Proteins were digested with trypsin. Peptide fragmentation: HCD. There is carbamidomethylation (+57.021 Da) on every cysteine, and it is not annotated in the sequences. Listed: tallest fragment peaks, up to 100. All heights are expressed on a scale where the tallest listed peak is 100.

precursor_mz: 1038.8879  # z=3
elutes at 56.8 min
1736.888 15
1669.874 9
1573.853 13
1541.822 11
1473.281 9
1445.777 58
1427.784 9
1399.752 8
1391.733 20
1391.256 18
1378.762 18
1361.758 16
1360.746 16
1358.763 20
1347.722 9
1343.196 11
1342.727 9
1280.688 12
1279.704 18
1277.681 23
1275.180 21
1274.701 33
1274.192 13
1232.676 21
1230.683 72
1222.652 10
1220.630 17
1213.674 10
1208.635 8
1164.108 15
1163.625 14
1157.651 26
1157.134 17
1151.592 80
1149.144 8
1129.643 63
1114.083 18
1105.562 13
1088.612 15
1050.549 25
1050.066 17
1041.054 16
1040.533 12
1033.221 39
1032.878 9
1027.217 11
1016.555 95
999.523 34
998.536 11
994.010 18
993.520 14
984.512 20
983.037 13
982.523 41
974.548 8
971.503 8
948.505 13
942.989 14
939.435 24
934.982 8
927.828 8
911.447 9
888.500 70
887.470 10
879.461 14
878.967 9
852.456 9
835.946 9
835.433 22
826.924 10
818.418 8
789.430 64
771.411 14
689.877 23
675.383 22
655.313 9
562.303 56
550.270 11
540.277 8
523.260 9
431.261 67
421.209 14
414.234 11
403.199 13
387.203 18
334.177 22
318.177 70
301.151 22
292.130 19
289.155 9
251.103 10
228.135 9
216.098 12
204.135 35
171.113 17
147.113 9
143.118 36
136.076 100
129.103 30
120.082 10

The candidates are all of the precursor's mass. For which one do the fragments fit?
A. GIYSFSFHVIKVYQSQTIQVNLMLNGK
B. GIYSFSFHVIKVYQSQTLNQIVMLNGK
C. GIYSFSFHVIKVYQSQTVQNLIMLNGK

A
Matched b and y ions by option: 41 for A, 35 for B and 36 for C.

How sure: 0.99
Ions assigned:
immonium F	120.082
y1-H2O	129.103
immonium Y	136.076
a2	143.118
y1	147.113
b2	171.113
y2	204.135
int. QS	216.098
int. QV	228.135
int. YS	251.103
int. YQ	292.130
y3-NH3	301.151
y3	318.177
b3	334.177
b4-H2O	403.199
y4-NH3	414.234
b4	421.209
y4	431.261
b5-H2O	550.270
y5	562.303
b6	655.313
y6	675.383
b12++	689.877
b13++	771.411
y7	789.430
b14-NH3++	826.924
b14++	835.433
b15++	878.967
b15++ isotope	879.461
y8	888.500
a8	911.447
y24+++	927.828
b8	939.435
b16++	942.989
y17++	982.523
b17-H2O++	984.512
b17++	993.520
y9-NH3	999.523
y9	1016.555
parent-H2O+++	1032.878
parent-NH3+++	1033.221
b18-H2O++	1041.054
b18++	1050.066
y19++	1088.612
b19-NH3++	1105.562
b19++	1114.083
y10	1129.643
b10	1151.592
y20++	1157.134
b20++	1163.625
y11-NH3	1213.674
b21++	1220.630
y11	1230.683
y22++	1274.192
y22++ isotope	1274.701
b11	1279.704
y23++	1347.722
y12	1358.763
b12-H2O	1360.746
b12-H2O isotope	1361.758
b12	1378.762
y24++	1391.256
y13-H2O	1427.784
y13	1445.777
b13	1541.822
y14	1573.853
b14	1669.874
y15	1736.888